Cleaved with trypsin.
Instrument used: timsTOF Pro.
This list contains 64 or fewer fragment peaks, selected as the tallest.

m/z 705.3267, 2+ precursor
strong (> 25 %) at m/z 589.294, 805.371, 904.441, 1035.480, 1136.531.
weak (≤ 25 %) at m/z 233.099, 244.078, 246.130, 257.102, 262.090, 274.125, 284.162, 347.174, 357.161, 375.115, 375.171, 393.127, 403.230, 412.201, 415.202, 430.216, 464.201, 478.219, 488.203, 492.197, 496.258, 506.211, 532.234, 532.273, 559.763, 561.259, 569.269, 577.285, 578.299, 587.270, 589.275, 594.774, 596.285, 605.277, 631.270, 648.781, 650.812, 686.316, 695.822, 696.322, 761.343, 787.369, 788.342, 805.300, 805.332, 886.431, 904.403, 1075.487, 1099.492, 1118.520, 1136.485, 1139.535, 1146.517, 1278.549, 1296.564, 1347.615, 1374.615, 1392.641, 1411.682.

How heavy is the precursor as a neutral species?
In daltons, 1408.639, from (m/z − 1.00728) × 2.

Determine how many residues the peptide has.
A total of 12 residues.

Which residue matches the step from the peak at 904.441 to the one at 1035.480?
A residue mass of 131.040, that of methionine (M), matches the observed gap of 131.039.

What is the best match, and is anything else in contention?
LC[Carbamidomethyl]TMVTDGEVER - secure, 99%

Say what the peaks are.
403.230 → y3
532.273 → y4
589.294 → y5
805.371 → y7
904.441 → y8
1035.480 → y9
1136.531 → y10
1296.564 → y11
648.781 → y11^2+
274.125 → b2
375.171 → b3
506.211 → b4
605.277 → b5
686.316 → y6-18
788.342 → y7-17
886.431 → y8-18
1118.520 → y10-18
559.763 → y10-18^2+
1278.549 → y11-18
357.161 → b3-18
488.203 → b4-18
587.270 → b5-18
246.130 → a2
347.174 → a3
478.219 → a4
577.285 → a5
696.322 → prec-18^2+
375.115 → C[Carbamidomethyl]TM-18 internal
393.127 → C[Carbamidomethyl]TM internal
492.197 → C[Carbamidomethyl]TMV internal

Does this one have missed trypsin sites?
The peptide contains none.

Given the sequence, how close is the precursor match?
m/z (calc) = 705.3236; error = +4.4 ppm.

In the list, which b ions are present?
b2, b3, b4 and b5.